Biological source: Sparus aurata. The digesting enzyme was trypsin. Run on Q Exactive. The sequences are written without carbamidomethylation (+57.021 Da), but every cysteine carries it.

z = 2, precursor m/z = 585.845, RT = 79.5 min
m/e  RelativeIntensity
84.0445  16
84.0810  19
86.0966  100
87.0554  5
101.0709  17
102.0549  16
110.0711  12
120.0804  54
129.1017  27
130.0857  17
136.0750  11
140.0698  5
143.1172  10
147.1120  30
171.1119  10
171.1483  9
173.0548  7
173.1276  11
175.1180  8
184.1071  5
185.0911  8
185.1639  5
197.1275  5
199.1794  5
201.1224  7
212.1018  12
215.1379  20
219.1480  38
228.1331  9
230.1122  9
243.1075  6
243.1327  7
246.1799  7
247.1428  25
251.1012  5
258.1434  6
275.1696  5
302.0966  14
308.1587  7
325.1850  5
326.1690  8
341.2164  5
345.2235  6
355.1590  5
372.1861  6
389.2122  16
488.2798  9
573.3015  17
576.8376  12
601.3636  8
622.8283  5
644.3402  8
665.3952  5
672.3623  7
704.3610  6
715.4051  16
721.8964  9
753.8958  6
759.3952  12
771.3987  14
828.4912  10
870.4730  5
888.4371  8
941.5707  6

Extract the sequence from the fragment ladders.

The 2+ precursor at m/z 585.845 corresponds to a neutral mass of 1169.675 Da.

Reading the y ions from the C-terminus, with water plus a proton (19.018) as the start:
y1 147.1120: +128.0942 = K
y2 275.1696: +128.0576 = Q
y3 389.2122: +114.0426 = N
y4 488.2798: +99.0676 = V
y5 601.3636: +113.0838 = L/I
y6 715.4051: +114.0415 = N
y7 828.4912: +113.0861 = L/I
y8 941.5707: +113.0795 = L/I
MH+ exceeds the last y ion by 229.11, corresponding to a gap that could be Q + T

That gives [gap 229.11]LLNLVNQK; these steps do not settle the rest. L stands for leucine or isoleucine, which have the same mass.

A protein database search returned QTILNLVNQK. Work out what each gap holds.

Gap 229.11 -> QT (229.106)
Whole peptide: calculated 1169.677 Da, measured 1169.675.

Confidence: 0.99
Explained peaks:
84.0445 → imm. Q-17
84.0810 → imm. K-17
86.0966 → imm. L/I
87.0554 → imm. N
101.0709 → a1
129.1017 → y1-18
130.0857 → y1-17
147.1120 → y1
212.1018 → b2-18
230.1122 → b2
258.1434 → y2-17
275.1696 → y2
325.1850 → b3-18
326.1690 → b3-17
341.2164 → ILN internal
372.1861 → y3-17
389.2122 → y3
488.2798 → y4
576.8376 → prec-18^2
601.3636 → y5
665.3952 → b6-18
715.4051 → y6
828.4912 → y7
941.5707 → y8